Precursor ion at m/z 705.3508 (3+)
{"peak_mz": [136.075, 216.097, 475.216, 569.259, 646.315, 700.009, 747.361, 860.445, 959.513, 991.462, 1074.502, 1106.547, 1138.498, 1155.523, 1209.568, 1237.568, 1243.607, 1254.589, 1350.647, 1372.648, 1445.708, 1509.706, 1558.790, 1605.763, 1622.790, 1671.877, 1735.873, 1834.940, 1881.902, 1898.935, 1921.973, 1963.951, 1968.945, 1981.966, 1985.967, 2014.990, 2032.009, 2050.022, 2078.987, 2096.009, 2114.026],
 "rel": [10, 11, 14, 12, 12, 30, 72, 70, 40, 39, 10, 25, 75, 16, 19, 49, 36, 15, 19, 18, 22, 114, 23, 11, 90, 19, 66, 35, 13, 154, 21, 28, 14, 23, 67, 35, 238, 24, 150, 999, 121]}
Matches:
#1 QSYLIHEHM(+15.99)VITDRIEN (99%)
Modifications: oxidation on M9
Calculated mass: 2113.0262 Da
Precursor mass error: +2.0 ppm
Share of listed intensity explained: 47%
Cleavages seen: 13 of 16
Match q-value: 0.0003
Protein match: Integral membrane protein 2B (ITM2B, Q3T0P7)
Residues: 195-211
Residues whose order the peaks leave open: D13-E16
Interpreted peaks:
- 1898.935: y15
- 2114.026: precursor
- 1509.706: y12
- 1622.790: y13
- 1138.498: b9-NH3
- 747.361: y6
- 860.445: y7
- 1985.967: y16
- 1735.873: y14
- 1237.568: b10-NH3
- 959.513: y8
- 991.462: b8-NH3
- 1243.607: y10
- 1834.940: y15-CH4SO
- 1963.951: b16-H2O
- 1106.547: y9
- 1558.790: y13-CH4SO
- 1981.966: b16
- 1445.708: y12-CH4SO
- 1921.973: y16-CH4SO
- 1671.877: y14-CH4SO
- 1350.647: b11-NH3
- 1372.648: y11
- 1155.523: b9
- 1254.589: b10
- 475.216: b4-NH3
- 1968.945: y16-NH3
- 1881.902: y15-NH3
- 569.259: b9-H2O++
- 646.315: y5
- 216.097: b2
- 1605.763: y13-NH3
- 136.075: immonium Y

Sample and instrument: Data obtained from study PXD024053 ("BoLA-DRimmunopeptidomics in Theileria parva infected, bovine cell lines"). Biological source: Bos taurus. Immunopeptidomics of Theileria parva-infected bovine lymphocyte cell lines with defined BoLA genotypes, to identify parasite peptides presented by BoLA-I and BoLA-DR as candidate T-cell antigens. These runs hold BoLA-DR (ILA-21) eluted peptides from individual cell lines, split into pooled odd and even HPLC fractions. Note that the peptides were measured with no protease digestion.